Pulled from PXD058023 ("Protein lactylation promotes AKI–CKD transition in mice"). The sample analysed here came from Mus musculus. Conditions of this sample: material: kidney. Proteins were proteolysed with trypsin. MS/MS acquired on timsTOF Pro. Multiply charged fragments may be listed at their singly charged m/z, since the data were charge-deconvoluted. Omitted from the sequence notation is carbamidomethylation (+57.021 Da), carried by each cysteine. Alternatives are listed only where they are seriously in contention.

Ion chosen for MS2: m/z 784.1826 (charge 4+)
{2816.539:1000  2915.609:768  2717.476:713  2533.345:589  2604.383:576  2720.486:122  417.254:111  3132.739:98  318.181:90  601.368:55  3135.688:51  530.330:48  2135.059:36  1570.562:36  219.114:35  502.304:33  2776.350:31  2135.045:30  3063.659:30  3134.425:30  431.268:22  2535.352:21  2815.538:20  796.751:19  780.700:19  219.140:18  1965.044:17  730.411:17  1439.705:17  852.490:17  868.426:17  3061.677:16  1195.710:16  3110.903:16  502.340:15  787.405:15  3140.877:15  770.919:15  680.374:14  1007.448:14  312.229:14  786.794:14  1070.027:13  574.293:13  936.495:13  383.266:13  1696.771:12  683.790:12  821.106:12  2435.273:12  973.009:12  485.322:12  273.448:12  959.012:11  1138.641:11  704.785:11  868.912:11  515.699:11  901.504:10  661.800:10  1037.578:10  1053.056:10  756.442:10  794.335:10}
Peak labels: y_7 at 852.490; y_9 at 1195.710; y_20 at 2533.345; y_21 at 2604.383; y_22 at 2717.476; y_23 at 2816.539; y_24 at 2915.609; b_2 at 219.114; b_3 at 318.181; b_4 at 417.254; b_5 at 530.330; b_6 at 601.368; internal VVL at 312.229; internal VVLA at 383.266; internal PEFLS at 574.293
First choice: AFVVLAPEFLSHDRDQLTK(+114.04)VLQEHVK (confidence 35%)